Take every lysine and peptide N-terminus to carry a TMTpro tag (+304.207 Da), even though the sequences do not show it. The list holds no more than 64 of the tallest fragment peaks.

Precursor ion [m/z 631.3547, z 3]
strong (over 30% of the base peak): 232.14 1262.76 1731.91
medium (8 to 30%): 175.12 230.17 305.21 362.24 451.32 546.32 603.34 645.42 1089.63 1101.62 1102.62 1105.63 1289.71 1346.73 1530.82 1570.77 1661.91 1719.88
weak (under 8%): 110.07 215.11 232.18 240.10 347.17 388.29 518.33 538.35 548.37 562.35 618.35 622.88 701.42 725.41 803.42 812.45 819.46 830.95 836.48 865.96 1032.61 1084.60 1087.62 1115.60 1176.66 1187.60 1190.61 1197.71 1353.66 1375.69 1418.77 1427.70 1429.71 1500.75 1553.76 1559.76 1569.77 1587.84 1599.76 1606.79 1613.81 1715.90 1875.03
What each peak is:
| m/z | ion |
|---|---|
| 175.12 | y(1) +R |
| 232.14 | y(2) +G |
| 347.17 | y(3) +D |
| 836.48 | y(5) +GK |
| 1032.61 | y(7) +PV |
| 1089.63 | y(8) +G |
| 1176.66 | y(9) +S |
| 1289.71 | y(10) +P[+15.9949] |
| 1346.73 | y(11) +G |
| 1530.82 | y(13) +P[+15.9949]A |
| 362.24 | b(1) +G |
| 546.32 | b(3) +P[+15.9949]A |
| 603.34 | b(4) +G |
| 803.42 | b(6) +P[+15.9949]S |
| 215.11 | y(2)-NH3 |
| 819.46 | y(5)-NH3 |
| 518.33 | a(3) |
| 305.21 | intact tag |
Ranked matches: {"GP[+15.9949]AGP[+15.9949]SGPVGKDGR": "75%"}
Precursor neutral mass: 1891.042 Da

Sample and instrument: The sample was taken from Mus musculus. Tissue pulverised in liquid nitrogen; whole-tissue lysate in Laemmli buffer or low-soluble fraction after SDS/water washes; S-Trap trypsin digestion, TMT16plex labelling, high-pH RP fractionation; nano-LC C18 on Orbitrap Fusion Lumos, positive DDA. The sample: strain: C57BL/6J; genotype: wild type; mixed in run: ages 6, 15, 24 and 30 months. Protein cleavage by trypsin. Recorded on Orbitrap Fusion Lumos.